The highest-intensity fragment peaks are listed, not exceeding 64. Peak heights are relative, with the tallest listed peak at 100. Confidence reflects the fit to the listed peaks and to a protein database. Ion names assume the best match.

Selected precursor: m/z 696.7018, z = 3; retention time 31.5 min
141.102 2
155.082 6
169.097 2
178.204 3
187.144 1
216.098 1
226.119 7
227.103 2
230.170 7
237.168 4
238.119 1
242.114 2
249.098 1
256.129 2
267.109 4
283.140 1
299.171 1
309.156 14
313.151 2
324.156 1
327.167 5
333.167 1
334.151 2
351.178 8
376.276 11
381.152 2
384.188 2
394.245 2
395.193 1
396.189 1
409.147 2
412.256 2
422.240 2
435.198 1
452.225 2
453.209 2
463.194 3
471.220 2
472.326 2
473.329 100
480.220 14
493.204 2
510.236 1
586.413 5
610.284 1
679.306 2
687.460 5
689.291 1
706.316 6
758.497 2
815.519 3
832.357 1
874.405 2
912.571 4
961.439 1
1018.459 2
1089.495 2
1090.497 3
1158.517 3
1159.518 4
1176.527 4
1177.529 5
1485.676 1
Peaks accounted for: y1 +K[+229.1629] 376.276 | y2 +P 473.329 | y2^2 237.168 | y3 +I 586.413 | y4 +T 687.460 | y5 +A 758.497 | y6 +G 815.519 | y7 +P 912.571 | b3 +VNH 351.178 | b4 +E 480.220 | b6 +PE 706.316 | b8 +PA 874.405 | b9 +S 961.439 | b10 +G 1018.459 | b11 +A 1089.495 | b12 +S 1176.527 | b3-H2O 333.167 | b3-NH3 334.151 | b4-NH3 463.194 | b6-NH3 689.291 | b12-H2O 1158.517 | a4 452.225 | PA-CO internal 141.102 | PG internal 155.082 | PA internal 169.097 | ASG internal 216.098 | PGA internal 226.119 | EP internal 227.103 | PAS-H2O internal 238.119 | SPG internal 242.114 | HE-H2O internal 249.098 | PAS internal 256.129 | HE internal 267.109 | PASG internal 313.151 | PEP internal 324.156 | PGAT internal 327.167 | NHE internal 381.152 | PASGA internal 384.188 | PEPA internal 395.193 | PASGAS internal 471.220 | HEPE internal 493.204 | intact tag 230.170 | b11 isotope 1090.497 | b12-H2O isotope 1159.518 | b12 isotope 1177.529
Shortlist: {"VNHEPEPASGASPGATIPK[+229.1629]": "99%"}
Molecular formula: C88[13C]4H147N24[15N]O30 | Calculated mass: 2087.0850 Da | Mass error: -0.7 ppm | Explained intensity: 86% | Bond coverage: 14 of 18 | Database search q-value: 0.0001 | Measured neutral mass: 2087.084 Da | Residues the ladder does not order: V1-H3, P5-E6, P7-A8

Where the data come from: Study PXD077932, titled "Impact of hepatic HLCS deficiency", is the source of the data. The sample was taken from Mus musculus. Sample details: run type: fraction series; material: liver; genotype: Hlcs floxed; time: 24 h fasted; tmt mix: eGFP-injected control and iCre-injected Hlcs liver knockout; fraction: 10. Cleavage enzyme: trypsin. MS2 spectra: HCD, acquired on Orbitrap Fusion Lumos.